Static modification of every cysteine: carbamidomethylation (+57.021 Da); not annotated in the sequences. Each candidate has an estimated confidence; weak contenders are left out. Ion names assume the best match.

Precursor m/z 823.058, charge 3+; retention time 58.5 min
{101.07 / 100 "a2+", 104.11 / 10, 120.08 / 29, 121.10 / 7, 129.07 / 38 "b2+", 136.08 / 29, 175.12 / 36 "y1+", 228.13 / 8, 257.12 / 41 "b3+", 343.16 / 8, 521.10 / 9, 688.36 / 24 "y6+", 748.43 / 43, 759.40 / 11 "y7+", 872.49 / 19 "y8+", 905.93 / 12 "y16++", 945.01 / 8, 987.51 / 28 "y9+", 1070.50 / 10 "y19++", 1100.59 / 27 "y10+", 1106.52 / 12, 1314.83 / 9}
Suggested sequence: GAQADVDNACDHLLDLAGEVIDR
Chance of being right: 90%
PTMs: only the fixed ones
Molecular formula: C101H163N31O39S
Calculated mass: 2466.1445 Da
Share of listed intensity explained: 67%
Order not shown by the fragments: G1-A2, D5-D7, N8-L13, G18-D22

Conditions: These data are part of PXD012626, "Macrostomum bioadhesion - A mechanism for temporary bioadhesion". Organism of origin: Macrostomum lignano. The sample: strain: DV1; material: tail tissue; extract: deglycosylated. The sample was digested using trypsin. Instrument and fragmentation method: Q Exactive, HCD.